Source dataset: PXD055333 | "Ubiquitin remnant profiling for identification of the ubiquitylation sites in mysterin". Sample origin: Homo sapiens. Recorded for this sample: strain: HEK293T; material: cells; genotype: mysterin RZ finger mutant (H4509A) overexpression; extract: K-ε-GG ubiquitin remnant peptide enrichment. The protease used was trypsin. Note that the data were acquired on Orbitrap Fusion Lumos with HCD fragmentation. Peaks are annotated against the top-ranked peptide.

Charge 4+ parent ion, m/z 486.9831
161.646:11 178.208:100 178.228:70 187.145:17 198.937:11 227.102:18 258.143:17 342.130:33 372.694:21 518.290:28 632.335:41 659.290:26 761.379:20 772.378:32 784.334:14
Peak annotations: 518.290 is y(3) +K(gg)EK, 632.335 is y(4) +N, 761.379 is y(5) +E, 772.378 is b(6), 258.143 is y(2)-H2O, 187.145 is a(2), 342.130 is PED internal
Sequence: LTWHAYPEDAENK(gg)EK - fairly confident
Calculated mass: 1943.9014 Da | Precursor error: +1.0 ppm | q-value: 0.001 | Source protein: Chromobox protein homolog 5 (CBX5, P45973) | Position in protein: 172-186 | Species: Homo sapiens